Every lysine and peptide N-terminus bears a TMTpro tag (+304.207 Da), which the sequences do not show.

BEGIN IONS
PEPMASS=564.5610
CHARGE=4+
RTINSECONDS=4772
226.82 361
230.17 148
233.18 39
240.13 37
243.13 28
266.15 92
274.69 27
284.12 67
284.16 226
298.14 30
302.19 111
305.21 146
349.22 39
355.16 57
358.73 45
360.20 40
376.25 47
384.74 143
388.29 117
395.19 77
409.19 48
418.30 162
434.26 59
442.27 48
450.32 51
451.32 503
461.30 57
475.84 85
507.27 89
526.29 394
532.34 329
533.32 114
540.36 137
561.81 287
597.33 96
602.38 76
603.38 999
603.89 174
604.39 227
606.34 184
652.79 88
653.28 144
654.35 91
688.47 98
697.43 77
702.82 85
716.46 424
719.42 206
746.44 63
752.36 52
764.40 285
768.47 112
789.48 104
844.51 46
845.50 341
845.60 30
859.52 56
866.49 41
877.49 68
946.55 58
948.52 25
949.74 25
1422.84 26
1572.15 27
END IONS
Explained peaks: y3 360.20, y7 764.40, y8 877.49, y9 948.52, b1 442.27, b4 697.43, b4²⁺ 349.22, b5 768.47, b5²⁺ 384.74, b8²⁺ 526.29, b9²⁺ 561.81, b10²⁺ 597.33, b11²⁺ 654.35, intact tag 305.21
Peptide call: HVGVAPADAANALGSFINAR
Est. probability: 0.99
PTMs: only the fixed ones
Elemental formula: C93[13C]7H160N28[15N]2O29
Calculated monoisotopic mass: 2254.2143 Da
Intensity explained: 22%
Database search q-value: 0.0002
Precursor neutral mass: 2254.215 Da
Residues whose order the peaks leave open: V2-V4, P6-D8, G14-I17, N18-R20

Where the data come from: Peptides were generated by digestion with trypsin. For these measurements the instrument was Orbitrap Fusion Lumos.